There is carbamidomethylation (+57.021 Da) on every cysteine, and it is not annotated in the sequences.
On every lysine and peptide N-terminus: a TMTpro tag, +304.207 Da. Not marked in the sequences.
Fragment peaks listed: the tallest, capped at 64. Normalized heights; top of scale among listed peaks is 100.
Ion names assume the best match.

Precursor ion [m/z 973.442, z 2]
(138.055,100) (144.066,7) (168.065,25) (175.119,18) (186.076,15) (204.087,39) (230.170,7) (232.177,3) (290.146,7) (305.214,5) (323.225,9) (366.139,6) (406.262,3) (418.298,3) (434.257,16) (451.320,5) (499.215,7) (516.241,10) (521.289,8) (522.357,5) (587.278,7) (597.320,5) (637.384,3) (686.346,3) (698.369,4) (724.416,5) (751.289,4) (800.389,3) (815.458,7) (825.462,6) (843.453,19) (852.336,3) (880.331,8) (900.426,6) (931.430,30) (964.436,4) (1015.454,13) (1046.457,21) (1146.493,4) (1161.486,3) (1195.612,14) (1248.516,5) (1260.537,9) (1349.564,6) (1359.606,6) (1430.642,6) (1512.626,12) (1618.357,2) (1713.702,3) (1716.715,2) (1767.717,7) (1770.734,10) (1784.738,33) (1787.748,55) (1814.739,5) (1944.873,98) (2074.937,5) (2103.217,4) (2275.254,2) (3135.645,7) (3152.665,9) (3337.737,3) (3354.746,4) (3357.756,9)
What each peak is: 175.119 y1, 290.146 y2, 516.241 y4, 587.278 y5, 686.346 y6, 800.389 y7, 931.430 y8, 1046.457 y9, 1161.486 y10, 1248.516 y11, 1349.564 y12, 1512.626 y13, 434.257 b1, 597.320 b2, 698.369 b3, 900.426 b5, 1015.454 b6, 1146.493 b7, 1260.537 b8, 1359.606 b9, 1430.642 b10, 499.215 y4-NH3, 406.262 a1, 964.436 prec-H2O^2, 305.214 cleaved tag
Candidate peptides:
  EYTSDDMNVAPEDR	99%
Modifications: only the fixed ones
Monoisotopic mass: 1944.8696 Da
Share of listed intensity explained: 28%
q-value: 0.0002
Residues the ladder does not order: P11-E12

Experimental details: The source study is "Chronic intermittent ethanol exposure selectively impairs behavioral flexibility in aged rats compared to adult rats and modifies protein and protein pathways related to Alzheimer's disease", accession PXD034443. organism=Rattus norvegicus. Sample details: material: hippocampus; time: aged (70 weeks old at start); tmt mix: ethanol gavage and water gavage rats; fraction: 24. The protease used was trypsin. Recorded on Q Exactive HF.